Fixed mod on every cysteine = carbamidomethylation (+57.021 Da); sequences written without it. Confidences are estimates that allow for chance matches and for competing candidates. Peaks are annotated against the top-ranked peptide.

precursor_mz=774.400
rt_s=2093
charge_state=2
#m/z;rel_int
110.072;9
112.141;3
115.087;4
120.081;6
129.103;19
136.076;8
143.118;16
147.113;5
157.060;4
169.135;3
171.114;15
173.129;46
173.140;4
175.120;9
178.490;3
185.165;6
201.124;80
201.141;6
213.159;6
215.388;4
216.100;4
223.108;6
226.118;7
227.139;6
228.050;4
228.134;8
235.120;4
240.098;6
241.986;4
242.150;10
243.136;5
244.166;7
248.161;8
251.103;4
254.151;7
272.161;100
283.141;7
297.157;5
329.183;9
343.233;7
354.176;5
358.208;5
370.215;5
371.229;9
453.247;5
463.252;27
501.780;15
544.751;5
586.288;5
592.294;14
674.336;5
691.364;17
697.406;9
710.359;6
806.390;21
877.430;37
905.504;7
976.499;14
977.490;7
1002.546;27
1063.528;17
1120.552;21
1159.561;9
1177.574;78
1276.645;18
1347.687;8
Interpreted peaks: y1-18 = 129.103, int. AV-28 = 143.118, y1 = 147.113, int. AV = 171.114, a2 = 173.129, b2 = 201.124, int. SQ = 216.100, int. AVG = 228.134, a3 = 244.166, y2 = 248.161, b3-18 = 254.151, b3 = 272.161, a4 = 343.233, y3-18 = 358.208, b4 = 371.229, y4 = 463.252, y5 = 592.294, y14^2 = 674.336, y6 = 691.364, y7 = 806.390, y8 = 877.430, y9 = 976.499, y10 = 1063.528, y11 = 1120.552, y12-18 = 1159.561, y12 = 1177.574, y13 = 1276.645, y14 = 1347.687
Call: SLAVGGSVADVESQTK, 99%
Formula: C64H110N18O26
Calculated mass: 1546.7839 Da
Intensity explained: 71%
Cleavages seen: 13 of 15
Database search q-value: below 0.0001
Neutral mass: 1546.785 Da

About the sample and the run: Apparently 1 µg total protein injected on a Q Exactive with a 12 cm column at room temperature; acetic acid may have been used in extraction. Protease used: trypsin. Frag. method: HCD.